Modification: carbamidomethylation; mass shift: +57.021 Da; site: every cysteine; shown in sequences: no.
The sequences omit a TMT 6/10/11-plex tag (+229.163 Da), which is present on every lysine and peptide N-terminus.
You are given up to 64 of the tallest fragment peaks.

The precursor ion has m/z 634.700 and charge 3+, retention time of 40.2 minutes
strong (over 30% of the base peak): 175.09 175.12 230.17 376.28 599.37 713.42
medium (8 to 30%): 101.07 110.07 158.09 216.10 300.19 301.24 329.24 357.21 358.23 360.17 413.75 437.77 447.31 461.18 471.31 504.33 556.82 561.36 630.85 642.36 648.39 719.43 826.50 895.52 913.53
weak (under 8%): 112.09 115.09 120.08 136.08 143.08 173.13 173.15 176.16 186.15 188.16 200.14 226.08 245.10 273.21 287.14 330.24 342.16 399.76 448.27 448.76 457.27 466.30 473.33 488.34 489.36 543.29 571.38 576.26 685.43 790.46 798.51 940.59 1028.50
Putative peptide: QLQNISQAAASGGAK
Reliability: 0.99
Lower-ranked matches: nothing close
PTMs: only the fixed ones
Elemental formula: C75[13C]8H142N22[15N]2O26
Monoisotopic mass: 1901.0736 Da
Intensity explained: 60%
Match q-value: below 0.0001
Residues the ladder does not order: Q7-A8
Peak identities: 376.28 y1+ | 447.31 y2+ | 504.33 y3+ | 561.36 y4+ | 648.39 y5+ | 719.43 y6+ | 790.46 y7+ | 358.23 b1+ | 471.31 b2+ | 599.37 b3+ | 713.42 b4+ | 826.50 b5+ | 913.53 b6+ | 895.52 b6-H2O+ | 330.24 a1+ | 571.38 a3+ | 685.43 a4+ | 798.51 a5+ | 115.09 internal AA-CO | 143.08 internal AA | 216.10 internal SQ | 287.14 internal SQA | 101.07 Q immonium | 230.17 intact tag

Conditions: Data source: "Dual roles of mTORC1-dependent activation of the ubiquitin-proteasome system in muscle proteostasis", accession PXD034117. The specimen is from Mus musculus. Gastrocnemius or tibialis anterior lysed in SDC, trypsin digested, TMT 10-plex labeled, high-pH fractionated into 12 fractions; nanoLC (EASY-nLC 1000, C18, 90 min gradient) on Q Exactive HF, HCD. Recorded for this sample: material: skeletal muscle. The proteins underwent trypsin digestion. Recorded on Q Exactive HF.